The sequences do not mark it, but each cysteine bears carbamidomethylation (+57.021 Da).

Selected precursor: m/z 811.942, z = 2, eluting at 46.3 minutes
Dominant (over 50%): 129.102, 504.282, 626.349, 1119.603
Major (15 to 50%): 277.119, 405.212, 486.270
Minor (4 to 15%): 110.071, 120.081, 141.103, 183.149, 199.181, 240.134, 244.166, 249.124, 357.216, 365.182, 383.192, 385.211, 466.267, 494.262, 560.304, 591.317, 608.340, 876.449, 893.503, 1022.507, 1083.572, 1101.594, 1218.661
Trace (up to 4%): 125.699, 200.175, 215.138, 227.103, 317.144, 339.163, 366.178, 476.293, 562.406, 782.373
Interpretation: FEKVPEGPIPPSTPK (90%)
Molecular formula: C76H119N17O22
Calculated mass: 1621.8716 Da
Explained intensity: 79%
Protein match: Beta-galactosidase (GLB1, P16278)
Organism: Homo sapiens
Order not fixed by the main ion series: F1-E2, P5-E6, G7-I9, P10-T13, P14-K15
Peak identities: imm F at 120.081, y1-18 at 129.102, int. PE at 227.103, y2 at 244.166, a2 at 249.124, b2 at 277.119, int. VPEG at 383.192, b3 at 405.212, b4-18 at 486.270, int. PEGPI at 494.262, b4 at 504.282, y11^2 at 560.304, int. PEGPIP at 591.317, y6-18 at 608.340, y6 at 626.349, y9 at 893.503, y11-18 at 1101.594, y11 at 1119.603, y12 at 1218.661

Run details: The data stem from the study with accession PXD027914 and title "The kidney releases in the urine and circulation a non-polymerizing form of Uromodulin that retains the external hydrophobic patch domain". The sample comes from Homo sapiens. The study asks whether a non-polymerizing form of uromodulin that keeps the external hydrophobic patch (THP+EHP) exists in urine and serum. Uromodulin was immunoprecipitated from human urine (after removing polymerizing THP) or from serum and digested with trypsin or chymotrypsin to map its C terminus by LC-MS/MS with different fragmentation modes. Protease used: trypsin. Method used for fragmentation: HCD.